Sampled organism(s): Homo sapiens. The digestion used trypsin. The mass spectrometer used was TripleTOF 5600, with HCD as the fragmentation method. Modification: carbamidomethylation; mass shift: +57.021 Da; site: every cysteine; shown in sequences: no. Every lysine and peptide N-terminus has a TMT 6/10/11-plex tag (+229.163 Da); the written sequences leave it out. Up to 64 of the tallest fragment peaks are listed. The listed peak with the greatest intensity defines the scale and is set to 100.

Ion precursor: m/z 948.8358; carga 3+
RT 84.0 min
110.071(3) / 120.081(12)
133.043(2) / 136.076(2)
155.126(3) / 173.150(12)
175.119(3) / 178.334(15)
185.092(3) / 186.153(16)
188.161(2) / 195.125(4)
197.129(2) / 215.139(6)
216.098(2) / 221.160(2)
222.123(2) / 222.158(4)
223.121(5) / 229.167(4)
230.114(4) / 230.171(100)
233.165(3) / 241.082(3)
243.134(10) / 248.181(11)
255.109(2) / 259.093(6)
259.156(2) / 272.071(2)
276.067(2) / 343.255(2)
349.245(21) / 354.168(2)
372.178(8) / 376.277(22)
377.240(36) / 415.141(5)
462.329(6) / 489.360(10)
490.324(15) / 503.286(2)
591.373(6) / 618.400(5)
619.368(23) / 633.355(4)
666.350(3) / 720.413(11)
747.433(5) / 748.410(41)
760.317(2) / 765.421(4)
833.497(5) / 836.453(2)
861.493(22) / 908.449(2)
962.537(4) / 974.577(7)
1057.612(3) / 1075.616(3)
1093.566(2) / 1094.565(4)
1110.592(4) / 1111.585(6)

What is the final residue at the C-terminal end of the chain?
Lysine, K.

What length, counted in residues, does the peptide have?
19 residues.

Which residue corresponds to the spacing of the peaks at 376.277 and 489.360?
Observed difference: 113.083. Matching residue: leucine or isoleucine (L/I). Residue mass: 113.084.

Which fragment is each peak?
| m/z | ion |
|---|---|
| 376.277 | y1 |
| 489.360 | y2 |
| 618.400 | y3 |
| 962.537 | y6 |
| 633.355 | y8²⁺ |
| 377.240 | b1 |
| 490.324 | b2 |
| 619.368 | b3 |
| 748.410 | b4 |
| 861.493 | b5 |
| 974.577 | b6 |
| 1075.616 | b7 |
| 1057.612 | b7-H2O |
| 349.245 | a1 |
| 462.329 | a2 |
| 591.373 | a3 |
| 720.413 | a4 |
| 833.497 | a5 |
| 197.129 | internal-LT-H2O |
| 215.139 | internal-LT |
| 216.098 | internal-SQ |
| 230.114 | internal-TQ |
| 241.082 | internal-EE-H2O |
| 243.134 | internal-LE |
| 259.093 | internal-EE |
| 276.067 | internal-CD |
| 354.168 | internal-LEE-H2O |
| 372.178 | internal-LEE |
| 120.081 | Imm-F |
| 133.043 | Imm-C(cam) |
| 230.171 | tag ion |

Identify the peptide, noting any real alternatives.
FLEELLTTQCDRFSQEEIK
Probability: 0.99
Could also be: none found